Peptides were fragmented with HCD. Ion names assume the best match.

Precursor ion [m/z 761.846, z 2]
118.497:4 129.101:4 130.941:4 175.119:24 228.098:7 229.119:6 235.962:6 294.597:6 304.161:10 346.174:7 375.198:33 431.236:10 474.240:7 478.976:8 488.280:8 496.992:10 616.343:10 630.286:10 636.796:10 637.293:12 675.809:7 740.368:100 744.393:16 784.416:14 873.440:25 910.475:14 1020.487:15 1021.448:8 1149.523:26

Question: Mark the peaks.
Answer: {"175.119": "y1 +R", "304.161": "y2 +E", "375.198": "y3 +A", "488.280": "y4 +L", "616.343": "y5 +Q", "744.393": "y6 +Q", "873.440": "y7 +E", "1020.487": "y8 +M[Oxidation]", "1149.523": "y9 +E", "630.286": "y10-H2O++", "228.098": "b3-H2O"}

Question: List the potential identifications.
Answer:
1) SSAQEM[Oxidation]EQQLAER, 99%

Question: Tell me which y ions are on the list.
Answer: y1, y2, y3, y4, y5, y6, y7, y8 and y9.

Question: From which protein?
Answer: COP9 signalosome complex subunit 7b (COPS7B, Q9H9Q2), residues 226 to 238.